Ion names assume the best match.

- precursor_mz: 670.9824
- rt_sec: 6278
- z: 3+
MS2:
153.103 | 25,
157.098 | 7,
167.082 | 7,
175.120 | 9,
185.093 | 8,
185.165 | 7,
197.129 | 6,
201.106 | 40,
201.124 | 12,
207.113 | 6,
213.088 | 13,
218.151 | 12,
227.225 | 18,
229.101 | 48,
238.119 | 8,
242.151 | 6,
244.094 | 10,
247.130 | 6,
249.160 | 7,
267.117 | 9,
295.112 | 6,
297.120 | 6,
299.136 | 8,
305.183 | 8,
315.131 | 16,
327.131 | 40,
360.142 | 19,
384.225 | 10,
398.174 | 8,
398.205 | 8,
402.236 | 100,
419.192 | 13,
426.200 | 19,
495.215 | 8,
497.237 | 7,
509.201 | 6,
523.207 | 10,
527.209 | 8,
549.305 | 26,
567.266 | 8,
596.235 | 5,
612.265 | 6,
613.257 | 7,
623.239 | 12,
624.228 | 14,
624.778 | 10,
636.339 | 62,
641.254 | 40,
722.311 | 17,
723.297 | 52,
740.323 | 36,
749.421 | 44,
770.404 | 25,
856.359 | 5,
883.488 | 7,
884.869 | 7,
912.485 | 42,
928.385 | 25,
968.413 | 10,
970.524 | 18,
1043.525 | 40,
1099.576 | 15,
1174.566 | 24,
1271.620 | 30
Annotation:
157.098 PS-CO internal
167.082 PS-H2O internal
185.093 PS internal
197.129 VP internal
201.106 PM-CO internal
201.124 y2-NH3
213.088 PD internal
218.151 y2
229.101 PM internal
244.094 b2
267.117 MY-CO internal
295.112 MY internal
297.120 b3-H2O
305.183 y3
315.131 b3
327.131 PDN internal
360.142 PMM internal
384.225 y4-H2O
402.236 y4
419.192 SFPS internal
426.200 PDNV internal
509.201 b5-H2O
523.207 PMMY internal
527.209 b5
549.305 y5
613.257 a6
623.239 b6-H2O
624.228 b6-NH3
636.339 y6
641.254 b6
722.311 b7-H2O
723.297 b7-NH3
740.323 b7
749.421 y7
912.485 y8
968.413 b9
1043.525 y9
1174.566 y10
1271.620 y11
Best hit: QDAPDNVPMMYLSFPSAK
Certainty: almost certain, 99%
Modified residues: none
Formula: C89H135N21O28S2
Monoisotopic mass: 2009.9227 Da
Error: +1.3 ppm
Matched intensity: 77%
Bond coverage: 14 of 17
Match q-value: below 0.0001
Taxon: Danio rerio
Neutral mass: 2009.925 Da
Residues the ladder does not order: Q1-D2, P4-D5, A17-K18

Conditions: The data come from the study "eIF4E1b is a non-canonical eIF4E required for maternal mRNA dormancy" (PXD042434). The sample comes from Danio rerio. Protein cleavage by trypsin. Fragmentation: HCD.